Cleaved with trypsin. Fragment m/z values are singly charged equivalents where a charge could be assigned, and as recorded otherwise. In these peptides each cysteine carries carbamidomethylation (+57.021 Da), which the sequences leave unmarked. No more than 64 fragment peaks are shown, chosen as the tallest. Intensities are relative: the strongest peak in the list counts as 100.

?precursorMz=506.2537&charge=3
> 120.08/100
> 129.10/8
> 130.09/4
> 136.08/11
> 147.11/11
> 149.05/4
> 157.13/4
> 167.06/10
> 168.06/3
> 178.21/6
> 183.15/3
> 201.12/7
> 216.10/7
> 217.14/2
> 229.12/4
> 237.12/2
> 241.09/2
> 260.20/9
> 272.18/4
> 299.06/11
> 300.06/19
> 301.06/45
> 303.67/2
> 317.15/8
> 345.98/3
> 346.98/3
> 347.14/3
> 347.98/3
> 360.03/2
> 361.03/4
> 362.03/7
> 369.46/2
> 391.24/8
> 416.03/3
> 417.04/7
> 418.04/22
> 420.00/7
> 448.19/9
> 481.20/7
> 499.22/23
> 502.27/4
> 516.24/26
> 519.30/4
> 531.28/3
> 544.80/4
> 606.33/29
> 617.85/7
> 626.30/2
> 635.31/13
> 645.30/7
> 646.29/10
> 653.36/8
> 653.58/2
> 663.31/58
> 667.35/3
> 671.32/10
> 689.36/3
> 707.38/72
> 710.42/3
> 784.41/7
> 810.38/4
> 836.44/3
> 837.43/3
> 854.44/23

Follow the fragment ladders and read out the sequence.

The precursor ion (m/z 506.2537, charge 3+) has a neutral mass of 1515.739 Da.

y ladder as read from the C-terminus, with water plus a proton (19.018) as the base:
y1 147.11: +128.09 = K
y2 260.20: +113.09 = L/I
y3 391.24: +131.04 = M
y4 519.30: +128.06 = Q
y5 606.33: +87.03 = S
y6 707.38: +101.05 = T
y7 854.44: +147.06 = F
Going from the last y ion to the whole peptide (MH+): 662.31 = a stretch that the mass alone does not identify

b ladder, read from the N-terminal end, beginning with a proton (1.007):
b? 516.24: +515.23 = a stretch that the mass alone does not identify
b? 663.31: +147.07 = F
b? 810.38: +147.07 = F

Combined: [gap 515.23]FFTSQMLK. These steps give only the mass of each gap. Mass does not tell L from I, so L stands for either.

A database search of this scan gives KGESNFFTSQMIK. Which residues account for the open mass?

515.23: KGESN, 515.234 by calculation
The whole peptide comes to 1515.739 Da, against 1515.739 measured.

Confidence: 99%
Ion assignments:
y1	147.11
y2	260.20
y3	391.24
y4	519.30
y5	606.33
y5++	303.67
y6	707.38
y7	854.44
b5	516.24
b6	663.31
b7	810.38
y1-H2O	129.10
y1-NH3	130.09
y4-NH3	502.27
y6-H2O	689.36
y7-H2O	836.44
y7-NH3	837.43
b5-NH3	499.22
b6-H2O	645.30
b6-NH3	646.29
a6	635.31
int SQ	216.10
int TSQ	317.15
int SQM	347.14
int TSQM	448.19
immonium F	120.08